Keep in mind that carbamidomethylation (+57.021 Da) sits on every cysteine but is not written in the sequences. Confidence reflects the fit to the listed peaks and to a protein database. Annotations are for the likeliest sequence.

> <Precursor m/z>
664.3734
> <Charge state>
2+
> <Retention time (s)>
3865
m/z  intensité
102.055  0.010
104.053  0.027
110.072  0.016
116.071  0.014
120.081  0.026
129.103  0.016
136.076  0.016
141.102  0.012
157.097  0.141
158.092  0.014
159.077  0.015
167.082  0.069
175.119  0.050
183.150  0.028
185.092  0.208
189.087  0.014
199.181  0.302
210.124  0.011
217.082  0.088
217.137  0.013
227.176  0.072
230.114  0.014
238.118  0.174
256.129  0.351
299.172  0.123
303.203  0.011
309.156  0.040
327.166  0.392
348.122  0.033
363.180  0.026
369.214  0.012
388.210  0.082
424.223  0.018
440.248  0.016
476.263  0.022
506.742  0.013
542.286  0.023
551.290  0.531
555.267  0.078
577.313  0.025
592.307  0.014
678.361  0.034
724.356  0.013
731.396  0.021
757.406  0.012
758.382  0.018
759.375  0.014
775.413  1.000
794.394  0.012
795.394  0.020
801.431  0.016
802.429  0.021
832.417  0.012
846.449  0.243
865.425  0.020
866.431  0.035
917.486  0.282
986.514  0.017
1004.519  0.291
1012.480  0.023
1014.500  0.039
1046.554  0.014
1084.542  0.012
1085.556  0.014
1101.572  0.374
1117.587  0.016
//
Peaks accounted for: y7 at 775.413, y11++ at 551.290, internal-PSAA at 327.166, y11 at 1101.572, internal-PSA at 256.129, a2 at 199.181, y10 at 1004.519, y9 at 917.486, y8 at 846.449, internal-PS at 185.092, internal-PSA-H2O at 238.118, internal-PS-CO at 157.097, y7++ at 388.210, b2 at 227.176, internal-PS-H2O at 167.082, y1 at 175.119, y6 at 678.361, imm M at 104.053, y3 at 363.180, y5 at 577.313, y11-H2O++ at 542.286, y4 at 476.263, y7-NH3 at 758.382, internal-PSAAP at 424.223, y10-H2O at 986.514, internal-SA at 159.077, internal-SAA at 230.114, y1-NH3 at 158.092, y7-H2O at 757.406, y11-NH3 at 1084.542, internal-IPSA at 369.214
Best candidate: LIPSAAPTTLGMR (99%)
Calculated monoisotopic mass: 1326.7330 Da; Explained intensity: 85%; Bonds covered: 10 of 12; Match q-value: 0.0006; Observed mass: 1326.732 Da

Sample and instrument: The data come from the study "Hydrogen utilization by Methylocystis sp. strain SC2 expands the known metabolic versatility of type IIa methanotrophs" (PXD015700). Source species: Methylocystis hydrogenophila. The sample: strain: SC2; material: cells. Digested with trypsin. Mass spectrometer used: Q Exactive.